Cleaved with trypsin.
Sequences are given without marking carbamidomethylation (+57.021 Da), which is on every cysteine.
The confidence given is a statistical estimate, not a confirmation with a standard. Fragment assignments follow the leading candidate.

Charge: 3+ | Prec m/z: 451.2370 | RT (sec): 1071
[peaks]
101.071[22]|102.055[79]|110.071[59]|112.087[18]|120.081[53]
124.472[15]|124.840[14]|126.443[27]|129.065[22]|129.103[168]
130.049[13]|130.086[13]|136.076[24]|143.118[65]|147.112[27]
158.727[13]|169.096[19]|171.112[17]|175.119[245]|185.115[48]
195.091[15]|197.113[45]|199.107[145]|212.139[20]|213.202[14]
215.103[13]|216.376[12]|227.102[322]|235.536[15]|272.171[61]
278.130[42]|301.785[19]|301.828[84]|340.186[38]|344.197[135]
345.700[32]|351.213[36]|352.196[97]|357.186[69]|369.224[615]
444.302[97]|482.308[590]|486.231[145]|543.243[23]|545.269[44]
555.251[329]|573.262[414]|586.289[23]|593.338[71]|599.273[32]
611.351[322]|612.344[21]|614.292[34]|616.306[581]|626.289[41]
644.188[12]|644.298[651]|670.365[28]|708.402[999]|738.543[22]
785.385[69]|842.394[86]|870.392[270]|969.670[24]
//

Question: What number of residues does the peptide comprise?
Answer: Length: 12 residues.

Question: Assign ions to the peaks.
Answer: 175.119 y1+ | 272.171 y2+ | 369.224 y3+ | 185.115 y3++ | 482.308 y4+ | 611.351 y5+ | 708.402 y6+ | 357.186 b3+ | 486.231 b4+ | 573.262 b5+ | 644.298 b6+ | 870.392 b8+ | 351.213 y3-H2O+ | 352.196 y3-NH3+ | 593.338 y5-H2O+ | 345.700 y6-H2O++ | 555.251 b5-H2O+ | 278.130 b5-H2O++ | 626.289 b6-H2O+ | 545.269 a5+ | 616.306 a6+ | 842.394 a8+ | 169.096 int AP | 199.107 int PE-CO | 227.102 int PE | 340.186 int PEL | 102.055 immonium E | 112.087 immonium R-NH3

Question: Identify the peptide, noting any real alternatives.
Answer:
1. RAEESAPELPPR (confidence 99%)